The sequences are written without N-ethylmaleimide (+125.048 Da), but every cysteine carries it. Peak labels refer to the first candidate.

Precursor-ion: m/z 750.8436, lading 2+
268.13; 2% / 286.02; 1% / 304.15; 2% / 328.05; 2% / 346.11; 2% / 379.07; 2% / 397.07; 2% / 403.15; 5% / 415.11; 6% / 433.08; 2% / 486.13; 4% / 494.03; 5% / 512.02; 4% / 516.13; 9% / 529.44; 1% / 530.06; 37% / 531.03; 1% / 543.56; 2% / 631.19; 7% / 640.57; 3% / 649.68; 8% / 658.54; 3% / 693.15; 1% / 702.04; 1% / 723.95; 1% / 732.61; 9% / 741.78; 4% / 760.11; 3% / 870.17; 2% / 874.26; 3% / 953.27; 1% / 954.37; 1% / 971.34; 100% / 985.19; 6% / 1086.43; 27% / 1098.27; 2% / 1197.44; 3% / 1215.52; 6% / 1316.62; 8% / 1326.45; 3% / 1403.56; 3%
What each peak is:
403.15 y3 +VER
516.13 y4 +I
631.19 y5 +D
874.26 y7 +NE
971.34 y8 +P
486.13 y8++
1086.43 y9 +D
1215.52 y10 +E
1316.62 y11 +T
1403.56 y12 +S
415.11 b4
530.06 b5 +D
870.17 b8 +PNE
985.19 b9 +D
1098.27 b10 +I
1326.45 b12 +VE
954.37 y8-NH3
649.68 y11-H2O++
268.13 b3-H2O
397.07 b4-H2O
512.02 b5-H2O
741.78 p-H2O++
531.03 b5 isotope
Suggested sequence: PSTEDPNEDIVER (prob. 0.99)
Calculated mass: 1499.6740 Da
Intensity explained: 85%
Bonds covered: 10 of 12
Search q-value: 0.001
Protein: Immunoglobulin J chain (Jchain, P01592)
Protein's organism: Mus musculus
Order taken from the database: N7-E8, V11-E12

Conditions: Digestion protease: trypsin. The mass spectrometer used was Orbitrap Fusion Lumos, with CID as the fragmentation method. Fragment masses are of low resolution, good to about 0.5 m/z.